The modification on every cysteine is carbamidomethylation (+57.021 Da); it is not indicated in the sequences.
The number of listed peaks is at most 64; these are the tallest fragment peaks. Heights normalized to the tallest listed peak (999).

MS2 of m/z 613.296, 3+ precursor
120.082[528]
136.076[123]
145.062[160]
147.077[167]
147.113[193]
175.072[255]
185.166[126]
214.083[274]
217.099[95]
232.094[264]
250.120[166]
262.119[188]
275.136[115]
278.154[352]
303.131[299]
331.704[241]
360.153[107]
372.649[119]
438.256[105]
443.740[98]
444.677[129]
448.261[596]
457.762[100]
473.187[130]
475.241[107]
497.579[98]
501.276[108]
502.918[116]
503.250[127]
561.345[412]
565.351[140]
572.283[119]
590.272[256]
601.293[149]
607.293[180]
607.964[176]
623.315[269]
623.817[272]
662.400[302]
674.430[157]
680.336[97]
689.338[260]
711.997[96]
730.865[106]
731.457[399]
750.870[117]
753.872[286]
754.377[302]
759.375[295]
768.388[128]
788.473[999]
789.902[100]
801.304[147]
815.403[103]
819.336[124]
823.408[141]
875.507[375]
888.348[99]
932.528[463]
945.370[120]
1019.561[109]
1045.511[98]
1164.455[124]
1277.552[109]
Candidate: SSGAGGGSGSGGSGSGGLIGLMK
Probability: 0.99
Elemental formula: C72H124N24O30S
Calculated monoisotopic mass: 1836.8636 Da
Intensity explained: 56%
Cleavages seen: 14 of 22
From protein: E3 ubiquitin-protein ligase CBL (CBL, P22681)
Observed mass: 1836.866 Da
Peak identities:
120.082[528] ?
136.076[123] ?
145.062[160] internal SG
147.077[167] a2
147.113[193] y1
175.072[255] b2
185.166[126] ?
214.083[274] b3-H2O
217.099[95] ?
232.094[264] b3
250.120[166] ?
262.119[188] ?
275.136[115] a4
278.154[352] y2
303.131[299] b4
331.704[241] ?
360.153[107] b5
372.649[119] ?
438.256[105] y9²⁺
443.740[98] ?
444.677[129] ?
448.261[596] y4
457.762[100] y10-H2O²⁺
473.187[130] ?
475.241[107] ?
497.579[98] ?
501.276[108] y11-H2O²⁺
502.918[116] ?
503.250[127] ?
561.345[412] y5
565.351[140] ?
572.283[119] ?
590.272[256] ?
601.293[149] ?
607.293[180] prec-H2O³⁺
607.964[176] ?
623.315[269] ?
623.817[272] ?
662.400[302] ?
674.430[157] y6
680.336[97] ?
689.338[260] ?
711.997[96] ?
730.865[106] y18-H2O²⁺
731.457[399] y7
750.870[117] ?
753.872[286] ?
754.377[302] ?
759.375[295] y19-H2O²⁺
768.388[128] y19²⁺
788.473[999] y8
789.902[100] ?
801.304[147] ?
815.403[103] ?
819.336[124] ?
823.408[141] y21-H2O²⁺
875.507[375] y9
888.348[99] b13-H2O
932.528[463] y10
945.370[120] b14-H2O
1019.561[109] y11
1045.511[98] ?
1164.455[124] b17
1277.552[109] b18

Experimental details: Species: Homo sapiens. Proteolytic enzyme: trypsin. Precursor fragmentation: HCD.